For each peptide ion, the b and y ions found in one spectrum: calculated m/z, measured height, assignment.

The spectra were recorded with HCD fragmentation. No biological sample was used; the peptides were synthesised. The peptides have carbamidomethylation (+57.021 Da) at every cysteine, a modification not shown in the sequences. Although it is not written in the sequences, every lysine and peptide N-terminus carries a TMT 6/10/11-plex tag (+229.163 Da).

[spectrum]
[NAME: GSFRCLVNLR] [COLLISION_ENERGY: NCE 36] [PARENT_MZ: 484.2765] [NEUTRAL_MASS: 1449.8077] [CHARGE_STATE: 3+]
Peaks
175.119 / 80 y1+, 287.192 / 7 b1+
288.203 / 9 y2+, 339.200 / 31 b4++
374.224 / 27 b2+, 402.246 / 36 y3+
419.216 / 22 b5++, 465.769 / 2 y7++
475.758 / 24 b6++, 501.314 / 58 y4+
521.292 / 25 b3+, 525.292 / 36 b7++
539.303 / 8 y8++, 582.313 / 100 b8++
582.819 / 62 y9++, 614.398 / 42 y5+
638.855 / 30 b9++, 677.393 / 4 b4+
774.429 / 54 y6+, 1163.619 / 7 b8+
1164.631 / 4 y9+

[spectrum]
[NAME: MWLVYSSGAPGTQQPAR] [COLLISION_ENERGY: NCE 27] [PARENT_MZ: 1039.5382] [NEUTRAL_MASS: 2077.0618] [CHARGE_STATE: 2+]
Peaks
175.119 / 13 y1+, 246.156 / 4 y2+
343.209 / 19 y3+, 361.211 / 58 b1+
547.290 / 55 b2+, 660.374 / 70 b3+
759.443 / 100 b4+, 854.448 / 77 y8+
922.506 / 38 b5+, 925.485 / 17 y9+
982.506 / 26 y10+, 1009.538 / 23 b6+
1069.538 / 26 y11+, 1096.570 / 8 b7+
1153.591 / 6 b8+, 1156.571 / 43 y12+
1224.628 / 45 b9+, 1319.634 / 58 y13+
1321.681 / 6 b10+, 1418.702 / 30 y14+
1531.786 / 15 y15+, 1717.866 / 9 y16+

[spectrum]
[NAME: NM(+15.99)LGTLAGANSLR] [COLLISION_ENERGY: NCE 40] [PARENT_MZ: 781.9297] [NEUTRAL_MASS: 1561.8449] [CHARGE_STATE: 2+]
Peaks
175.119 / 100 y1+, 288.203 / 20 y2+
344.213 / 97 b1+, 375.235 / 13 y3+
401.233 / 7 y8++, 489.278 / 9 y4+
491.249 / 15 b2+, 560.315 / 8 y5+
604.333 / 6 b3+, 617.337 / 20 y6+
661.354 / 7 b4+, 688.374 / 25 y7+
762.402 / 18 b5+, 801.458 / 46 y8+
875.486 / 8 b6+, 902.505 / 14 y9+
946.523 / 3 b7+, 959.527 / 55 y10+
1003.544 / 5 b8+, 1072.611 / 34 y11+

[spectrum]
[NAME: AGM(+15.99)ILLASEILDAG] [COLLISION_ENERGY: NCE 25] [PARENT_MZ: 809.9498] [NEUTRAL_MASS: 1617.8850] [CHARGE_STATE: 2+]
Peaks
147.076 / 8 y2+, 262.103 / 5 y3+
375.187 / 16 y4+, 488.271 / 5 y5+
505.264 / 5 b3+, 618.348 / 16 b4+
731.432 / 54 b5+, 844.516 / 76 b6+
915.553 / 97 b7+, 1002.586 / 24 b8+
1114.635 / 3 y11+, 1131.628 / 100 b9+
1244.712 / 38 b10+, 1357.796 / 5 b11+

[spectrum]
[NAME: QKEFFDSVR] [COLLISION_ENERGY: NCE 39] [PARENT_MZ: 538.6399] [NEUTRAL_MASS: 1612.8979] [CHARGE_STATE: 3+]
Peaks
120.081 / 34 immonium F, 175.119 / 100 y1+
274.187 / 8 y2+, 358.229 / 20 b1+
361.219 / 99 y3+, 422.768 / 50 b3++
476.246 / 12 y4+, 496.302 / 30 b4++
569.837 / 11 b5++, 623.315 / 11 y5+
627.350 / 73 b6++, 628.845 / 5 y8++
670.866 / 15 b7++, 720.400 / 8 b8++
770.383 / 13 y6+, 899.426 / 8 y7+

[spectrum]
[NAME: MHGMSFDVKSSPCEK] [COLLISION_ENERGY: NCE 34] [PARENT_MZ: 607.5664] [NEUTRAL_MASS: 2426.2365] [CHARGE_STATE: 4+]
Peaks
249.638 / 77 b2++, 278.149 / 98 b3++
333.178 / 5 y3++, 343.669 / 28 b4++
361.211 / 40 b1+, 376.276 / 62 y1+
381.704 / 29 y4++, 387.185 / 49 b5++
425.221 / 2 y5++, 460.720 / 3 b6++
497.933 / 11 b9+++, 498.270 / 44 b2+
505.318 / 55 y2+, 518.233 / 57 b7++
555.291 / 74 b3+, 647.365 / 29 y7++
665.349 / 60 y3+, 686.332 / 22 b4+
696.900 / 27 y8++, 746.396 / 18 b9++
754.413 / 30 y9++, 762.402 / 100 y4+
773.364 / 12 b5+, 789.912 / 11 b10++
827.947 / 15 y10++, 849.434 / 16 y5+
871.463 / 21 y11++, 920.432 / 3 b6+
936.466 / 17 y6+, 965.494 / 3 y13++
1035.459 / 21 b7+

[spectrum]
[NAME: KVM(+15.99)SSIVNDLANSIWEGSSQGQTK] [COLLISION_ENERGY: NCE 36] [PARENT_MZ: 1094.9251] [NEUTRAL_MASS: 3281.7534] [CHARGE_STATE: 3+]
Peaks
376.276 / 35 y1+, 477.323 / 22 y2+
504.302 / 12 b5++, 560.844 / 22 b6++
587.428 / 9 b1+, 605.382 / 12 y3+
610.378 / 18 b7++, 662.403 / 39 y4+
667.399 / 6 b8++, 686.497 / 5 b2+
724.913 / 100 b9++, 781.455 / 39 b10++
790.462 / 13 y5+, 816.973 / 31 b11++
873.995 / 26 b12++, 877.494 / 22 y6+
917.511 / 30 b13++, 964.526 / 16 y7+
1007.596 / 5 b5+, 1021.548 / 69 y8+
1120.680 / 8 b6+, 1150.590 / 39 y9+
1336.669 / 53 y10+, 1448.818 / 5 b9+
1449.754 / 8 y11+, 1536.786 / 6 y12+

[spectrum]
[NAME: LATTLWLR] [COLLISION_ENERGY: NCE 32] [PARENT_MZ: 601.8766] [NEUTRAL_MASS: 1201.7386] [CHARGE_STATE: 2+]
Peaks
175.119 / 100 y1+, 343.254 / 50 b1+
616.387 / 25 b4+, 729.471 / 100 b5+
860.499 / 75 y7+, 915.550 / 75 b6+
1028.634 / 25 b7+

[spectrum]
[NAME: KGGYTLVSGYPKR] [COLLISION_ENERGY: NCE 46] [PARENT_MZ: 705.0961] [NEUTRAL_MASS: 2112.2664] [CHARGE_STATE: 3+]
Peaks
175.119 / 100 y1+, 294.218 / 5 b1++
315.218 / 8 y3++, 351.239 / 18 b3++
432.771 / 52 b4++, 483.295 / 98 b5++
539.837 / 41 b6++, 587.428 / 22 b1+
589.371 / 8 b7++, 625.377 / 5 y9++
629.430 / 27 y3+, 632.887 / 6 b8++
644.450 / 9 b2+, 661.398 / 7 b9++
701.471 / 8 b3+, 791.456 / 8 b11++
792.493 / 8 y4+, 849.514 / 16 y5+
864.534 / 13 b4+, 936.546 / 30 y6+
965.582 / 19 b5+, 1035.615 / 15 y7+
1078.666 / 15 b6+, 1148.699 / 8 y8+

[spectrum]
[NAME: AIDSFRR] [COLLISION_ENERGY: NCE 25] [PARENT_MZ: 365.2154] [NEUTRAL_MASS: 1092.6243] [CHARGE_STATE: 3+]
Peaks
175.119 / 12 y1+, 283.164 / 100 y4++
301.207 / 7 b1+, 397.219 / 2 y6++
414.291 / 8 b2+, 460.264 / 6 b6++
529.318 / 49 b3+, 616.350 / 4 b4+
763.419 / 1 b5+

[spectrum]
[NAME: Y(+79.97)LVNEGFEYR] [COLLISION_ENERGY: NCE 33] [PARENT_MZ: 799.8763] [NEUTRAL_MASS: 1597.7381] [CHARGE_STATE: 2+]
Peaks
175.119 / 46 y1+, 338.182 / 100 y2+
467.225 / 10 y3+, 473.200 / 38 b1+
586.284 / 23 b2+, 614.293 / 7 y4+
671.315 / 56 y5+, 685.352 / 37 b3+
799.395 / 75 b4+, 914.400 / 27 y7+
928.438 / 41 b5+, 985.459 / 28 b6+
1013.469 / 15 y8+, 1126.553 / 23 y9+
1132.528 / 16 b7+, 1261.570 / 39 b8+
1424.634 / 11 b9+

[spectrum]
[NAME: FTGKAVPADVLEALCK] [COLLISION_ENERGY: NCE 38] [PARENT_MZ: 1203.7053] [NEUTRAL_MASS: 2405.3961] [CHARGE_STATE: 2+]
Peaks
376.276 / 45 y1+, 377.239 / 18 b1+
478.286 / 14 b2+, 535.308 / 12 b3+
536.306 / 55 y2+, 615.884 / 3 b8++
649.390 / 29 y3+, 673.398 / 39 b9++
720.428 / 37 y4+, 722.932 / 11 b10++
779.474 / 12 b11++, 843.995 / 16 b12++
849.470 / 18 y5+, 879.514 / 6 b13++
892.566 / 80 b4+, 963.603 / 100 b5+
965.066 / 2 y14++, 1016.071 / 2 b15++
1061.623 / 27 y7+, 1062.671 / 71 b6+
1176.650 / 6 y8+, 1230.761 / 3 b8+
1247.687 / 4 y9+, 1344.740 / 53 y10+
1345.788 / 49 b9+, 1443.808 / 5 y11+
1444.856 / 8 b10+, 1514.845 / 7 y12+
1557.940 / 4 b11+, 1686.983 / 7 b12+
1758.020 / 4 b13+, 1872.103 / 2 y13+

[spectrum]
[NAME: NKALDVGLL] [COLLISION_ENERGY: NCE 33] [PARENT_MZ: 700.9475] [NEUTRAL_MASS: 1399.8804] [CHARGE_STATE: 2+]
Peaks
245.186 / 3 y2+, 344.213 / 2 b1+
443.300 / 9 b4++, 500.813 / 100 b5++
550.347 / 32 b6++, 578.858 / 72 b7++
635.400 / 68 b8++, 772.508 / 1 b3+
885.592 / 2 b4+, 1000.619 / 3 b5+
1099.688 / 1 b6+, 1156.709 / 3 b7+

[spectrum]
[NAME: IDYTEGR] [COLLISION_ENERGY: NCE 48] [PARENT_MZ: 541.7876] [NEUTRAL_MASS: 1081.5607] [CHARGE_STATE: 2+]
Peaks
175.119 / 51 y1+, 232.140 / 100 y2+
343.254 / 21 b1+, 361.183 / 9 y3+
458.281 / 88 b2+, 462.231 / 6 y4+
621.345 / 18 b3+, 625.294 / 33 y5+
722.392 / 6 b4+, 740.321 / 6 y6+
851.435 / 2 b5+